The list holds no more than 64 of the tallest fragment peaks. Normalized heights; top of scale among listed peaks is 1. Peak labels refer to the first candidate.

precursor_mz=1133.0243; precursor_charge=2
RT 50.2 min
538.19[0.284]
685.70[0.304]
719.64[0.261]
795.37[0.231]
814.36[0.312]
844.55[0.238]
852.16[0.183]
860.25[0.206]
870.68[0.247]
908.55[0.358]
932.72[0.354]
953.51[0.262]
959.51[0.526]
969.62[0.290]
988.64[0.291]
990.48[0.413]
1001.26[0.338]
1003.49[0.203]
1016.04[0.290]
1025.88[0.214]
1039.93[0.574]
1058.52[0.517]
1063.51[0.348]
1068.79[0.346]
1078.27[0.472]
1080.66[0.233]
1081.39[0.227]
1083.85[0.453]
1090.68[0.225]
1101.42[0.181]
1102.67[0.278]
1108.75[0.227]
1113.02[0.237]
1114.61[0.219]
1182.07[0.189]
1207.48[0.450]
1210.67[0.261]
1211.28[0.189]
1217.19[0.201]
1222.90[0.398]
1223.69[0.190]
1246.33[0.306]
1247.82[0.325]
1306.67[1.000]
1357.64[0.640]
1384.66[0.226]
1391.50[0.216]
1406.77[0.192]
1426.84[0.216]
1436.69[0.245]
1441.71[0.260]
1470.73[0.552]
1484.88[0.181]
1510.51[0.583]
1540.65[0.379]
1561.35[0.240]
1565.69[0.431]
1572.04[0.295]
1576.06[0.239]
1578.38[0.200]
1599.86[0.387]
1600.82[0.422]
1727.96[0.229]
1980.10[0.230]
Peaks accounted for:
* 538.19 = y4
* 795.37 = y6
* 908.55 = y7
* 1078.27 = y9
* 1207.48 = y10
* 1306.67 = y11
* 1980.10 = y17
* 1039.93 = y18²⁺
* 860.25 = b8
* 959.51 = b9
* 1058.52 = b10
* 1357.64 = b13
* 1470.73 = b14
* 1599.86 = b15
* 1727.96 = b16
* 990.48 = y17²⁺ or y8-NH3
* 1600.82 = b15 isotope
ID: DAVADC[Carbamidomethyl]DLVVEAVLEQMEMK
Assignment confidence: very high
Close rivals: none
Modified residues: carbamidomethylation on C6
Monoisotopic mass: 2264.0375 Da
Error: -1.5 ppm
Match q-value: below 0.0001
Order taken from the database: D1-A2, A4-L8, A12-V13, M17-K20

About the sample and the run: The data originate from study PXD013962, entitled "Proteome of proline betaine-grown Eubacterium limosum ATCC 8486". The sample analysed here came from Eubacterium limosum. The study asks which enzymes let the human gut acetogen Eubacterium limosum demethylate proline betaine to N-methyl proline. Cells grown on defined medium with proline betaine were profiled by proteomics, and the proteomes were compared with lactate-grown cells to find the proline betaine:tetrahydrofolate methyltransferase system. Conditions of this sample: strain: ATCC 8486; material: cells; medium: defined medium with 50 mM proline betaine; treatment: growth substrate proline betaine. Enzyme: trypsin. Data acquired on Orbitrap Fusion. Fragment tolerance: 0.5 m/z.